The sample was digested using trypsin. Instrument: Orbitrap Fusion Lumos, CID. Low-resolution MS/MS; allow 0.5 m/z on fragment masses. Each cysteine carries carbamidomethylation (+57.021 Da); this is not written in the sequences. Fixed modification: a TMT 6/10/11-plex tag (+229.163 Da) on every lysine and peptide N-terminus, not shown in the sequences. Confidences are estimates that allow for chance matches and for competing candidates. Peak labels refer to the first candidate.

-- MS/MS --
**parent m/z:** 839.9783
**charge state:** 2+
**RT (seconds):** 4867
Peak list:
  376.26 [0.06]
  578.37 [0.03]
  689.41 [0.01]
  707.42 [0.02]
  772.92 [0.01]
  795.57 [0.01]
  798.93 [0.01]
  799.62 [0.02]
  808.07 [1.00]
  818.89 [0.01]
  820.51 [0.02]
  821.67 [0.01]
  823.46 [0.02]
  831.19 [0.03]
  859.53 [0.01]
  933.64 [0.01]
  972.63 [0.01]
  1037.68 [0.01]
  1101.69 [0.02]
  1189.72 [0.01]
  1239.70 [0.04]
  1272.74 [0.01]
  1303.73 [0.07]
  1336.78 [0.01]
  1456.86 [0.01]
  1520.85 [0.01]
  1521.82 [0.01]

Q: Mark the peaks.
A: y1 (376.26) | y3 (578.37) | y4 (707.42) | b5 (859.53) | b6 (972.63) | b7 (1101.69) | b9 (1303.73) | precursor-H2O²⁺ (831.19)

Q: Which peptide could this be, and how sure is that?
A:
* LM[Oxidation]QQLLESDK	confident, 99%

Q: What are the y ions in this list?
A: y1, y3 and y4.